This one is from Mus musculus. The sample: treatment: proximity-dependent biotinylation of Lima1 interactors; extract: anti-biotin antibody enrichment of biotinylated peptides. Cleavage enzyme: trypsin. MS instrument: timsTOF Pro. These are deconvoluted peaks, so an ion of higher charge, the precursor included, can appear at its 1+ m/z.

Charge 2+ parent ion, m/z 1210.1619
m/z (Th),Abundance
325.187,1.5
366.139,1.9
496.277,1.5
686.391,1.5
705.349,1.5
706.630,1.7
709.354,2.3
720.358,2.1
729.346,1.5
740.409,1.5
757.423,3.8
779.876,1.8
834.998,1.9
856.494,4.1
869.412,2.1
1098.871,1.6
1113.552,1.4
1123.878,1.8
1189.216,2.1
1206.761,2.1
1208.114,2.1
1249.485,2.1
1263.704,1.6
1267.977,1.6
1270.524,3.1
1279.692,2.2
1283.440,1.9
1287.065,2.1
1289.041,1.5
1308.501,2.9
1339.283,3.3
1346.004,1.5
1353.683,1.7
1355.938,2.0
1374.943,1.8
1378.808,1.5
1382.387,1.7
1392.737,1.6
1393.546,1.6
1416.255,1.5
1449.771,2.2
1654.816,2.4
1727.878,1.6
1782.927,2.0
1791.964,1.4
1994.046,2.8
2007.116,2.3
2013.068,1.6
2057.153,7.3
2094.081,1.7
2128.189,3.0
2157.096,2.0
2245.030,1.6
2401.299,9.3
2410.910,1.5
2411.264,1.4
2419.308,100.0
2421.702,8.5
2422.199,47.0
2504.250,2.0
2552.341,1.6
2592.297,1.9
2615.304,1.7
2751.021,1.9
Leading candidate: QYAPLLAVFSSQGQSELVLLQK (0.60)
What each peak is:
2419.308  precursor
2057.153  y(19)
856.494  b(8)
757.423  b(7)
2128.189  y(20)
740.409  b(7)-NH3
686.391  b(6)